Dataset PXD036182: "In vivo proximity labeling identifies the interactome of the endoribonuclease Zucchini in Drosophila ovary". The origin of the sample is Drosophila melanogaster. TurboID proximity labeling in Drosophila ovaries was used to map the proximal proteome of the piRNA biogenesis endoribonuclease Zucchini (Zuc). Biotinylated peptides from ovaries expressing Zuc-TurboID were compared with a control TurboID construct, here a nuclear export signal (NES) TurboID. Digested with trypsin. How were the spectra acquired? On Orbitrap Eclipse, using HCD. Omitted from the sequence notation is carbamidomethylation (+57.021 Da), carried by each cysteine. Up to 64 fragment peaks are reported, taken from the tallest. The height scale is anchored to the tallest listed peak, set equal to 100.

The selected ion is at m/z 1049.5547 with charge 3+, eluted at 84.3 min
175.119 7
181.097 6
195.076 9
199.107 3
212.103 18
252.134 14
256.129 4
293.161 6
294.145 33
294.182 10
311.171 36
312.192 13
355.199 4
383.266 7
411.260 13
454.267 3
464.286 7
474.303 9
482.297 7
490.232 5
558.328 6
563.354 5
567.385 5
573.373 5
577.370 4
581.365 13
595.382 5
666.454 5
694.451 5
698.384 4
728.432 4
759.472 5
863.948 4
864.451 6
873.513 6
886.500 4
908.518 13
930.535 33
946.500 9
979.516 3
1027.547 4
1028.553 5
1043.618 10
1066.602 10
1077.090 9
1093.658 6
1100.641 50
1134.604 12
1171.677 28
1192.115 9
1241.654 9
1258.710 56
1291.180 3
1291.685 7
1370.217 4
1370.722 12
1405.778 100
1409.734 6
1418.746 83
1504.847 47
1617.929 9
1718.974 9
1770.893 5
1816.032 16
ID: NPVPGTVVDDVITLPERYDFFLVSQAVR, 90%
Modified residues: none; Formula: C144H224N36O43; Theoretical neutral mass: 3145.6448 Da; Precursor error: -0.8 ppm; Intensity explained: 36%; Protein match: Protein aubergine (aub, O76922); Protein positions: 763-790; Precursor neutral mass: 3145.642 Da; Residues the ladder does not order: N1-P2, G5-T6, I12-L14, P15-D19, F20-V27
Identified fragments:
m/z 175.12: y1
m/z 195.08: b2-NH3
m/z 212.10: b2
m/z 256.13: PGT internal
m/z 293.16: b3-H2O
m/z 294.15: b3-NH3
m/z 294.18: PVP internal
m/z 311.17: b3
m/z 312.19: TLP internal
m/z 355.20: VPGT internal
m/z 454.27: PGTVV internal
m/z 863.95: y14²⁺
m/z 864.45: y14²⁺ iso1
m/z 1027.55: y17²⁺
m/z 1066.60: y9
m/z 1077.09: y18²⁺
m/z 1134.60: y19²⁺
m/z 1192.12: y20²⁺
m/z 1241.65: y21²⁺
m/z 1291.18: y22²⁺
m/z 1291.69: y22²⁺ iso1
m/z 1370.22: y24²⁺
m/z 1409.73: y25-H2O²⁺
m/z 1418.75: y25²⁺
Probable co-eluting peptide: LGIPTLVFSAGLGNSVVSVLR, charge 2, m/z 1050.12; its peaks: y4 474.30, b5 482.30, y5 573.37, b6 595.38, b7 694.45, y7 759.47, y8 873.51, y9 930.54, y10 1043.62, y11 1100.64, y12 1171.68, y13 1258.71, y14 1405.78, y15 1504.85, y16 1617.93, y17 1718.97, y18 1816.03